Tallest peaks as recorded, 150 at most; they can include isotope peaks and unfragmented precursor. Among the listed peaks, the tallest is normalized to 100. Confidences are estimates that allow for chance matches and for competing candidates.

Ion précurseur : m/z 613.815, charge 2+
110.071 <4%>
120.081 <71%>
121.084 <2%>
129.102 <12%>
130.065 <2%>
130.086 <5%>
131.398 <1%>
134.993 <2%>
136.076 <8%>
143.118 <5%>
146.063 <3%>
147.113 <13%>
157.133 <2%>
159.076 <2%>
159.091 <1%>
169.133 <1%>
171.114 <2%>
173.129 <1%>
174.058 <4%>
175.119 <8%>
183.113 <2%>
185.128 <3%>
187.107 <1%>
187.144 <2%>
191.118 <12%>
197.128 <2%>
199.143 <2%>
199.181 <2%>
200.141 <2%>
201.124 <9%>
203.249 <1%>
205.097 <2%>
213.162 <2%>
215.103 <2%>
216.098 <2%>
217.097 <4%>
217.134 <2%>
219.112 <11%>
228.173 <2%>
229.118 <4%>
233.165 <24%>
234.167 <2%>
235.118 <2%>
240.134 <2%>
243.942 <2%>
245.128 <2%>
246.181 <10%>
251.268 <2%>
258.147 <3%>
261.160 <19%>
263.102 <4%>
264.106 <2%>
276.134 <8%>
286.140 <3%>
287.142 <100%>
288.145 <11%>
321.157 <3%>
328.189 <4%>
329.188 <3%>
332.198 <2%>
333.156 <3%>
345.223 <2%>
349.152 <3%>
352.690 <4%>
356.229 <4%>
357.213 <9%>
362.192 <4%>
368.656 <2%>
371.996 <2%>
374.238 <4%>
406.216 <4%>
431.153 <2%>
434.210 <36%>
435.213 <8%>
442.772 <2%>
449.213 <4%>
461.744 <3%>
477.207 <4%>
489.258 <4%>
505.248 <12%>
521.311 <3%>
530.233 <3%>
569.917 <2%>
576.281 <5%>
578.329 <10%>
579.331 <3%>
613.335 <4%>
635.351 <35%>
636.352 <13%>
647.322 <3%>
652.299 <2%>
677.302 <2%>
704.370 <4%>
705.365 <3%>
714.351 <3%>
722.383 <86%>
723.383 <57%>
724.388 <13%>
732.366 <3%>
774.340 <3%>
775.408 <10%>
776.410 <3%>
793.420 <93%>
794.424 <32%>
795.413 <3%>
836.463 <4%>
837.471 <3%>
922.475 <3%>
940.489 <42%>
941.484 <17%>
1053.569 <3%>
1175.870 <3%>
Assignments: 147.113 = y1 | 246.181 = y2 | 374.238 = y3 | 521.311 = y4 | 578.329 = y5 | 635.351 = y6 | 722.383 = y7 | 793.420 = y8 | 940.489 = y9 | 1053.569 = y10 | 174.058 = b1 | 287.142 = b2 | 434.210 = b3 | 505.248 = b4 | 129.102 = y1-H2O | 130.086 = y1-NH3 | 356.229 = y3-H2O | 357.213 = y3-NH3 | 704.370 = y7-H2O | 352.690 = y7-H2O 2+ | 775.408 = y8-H2O | 922.475 = y9-H2O | 461.744 = y9-H2O 2+ | 146.063 = a1 | 406.216 = a3 | 159.076 = internal AS | 191.118 = internal FA-CO | 205.097 = internal GF | 216.098 = internal ASG | 219.112 = internal FA | 233.165 = internal LF-CO | 261.160 = internal LF | 276.134 = internal FQ | 332.198 = internal LFA | 333.156 = internal GFQ | 349.152 = internal SGGF | 120.081 = Imm-F | 121.084 = Imm-F M+1 | 234.167 = internal LF-CO M+1 | 288.145 = b2 M+1 | 435.213 = b3 M+1 | 579.331 = y5 M+1 | 636.352 = y6 M+1 | 723.383 = y7 M+1 | 724.388 = y7 M+2 | 776.410 = y8-H2O M+1 | 794.424 = y8 M+1
Best match: [Acetyl]-MLFASGGFQVK
ID confidence: 0.99
Elemental formula: C57H87N13O15S
Protein's organism: Homo sapiens

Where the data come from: The sample originates from Homo sapiens. Fragmentation method: HCD.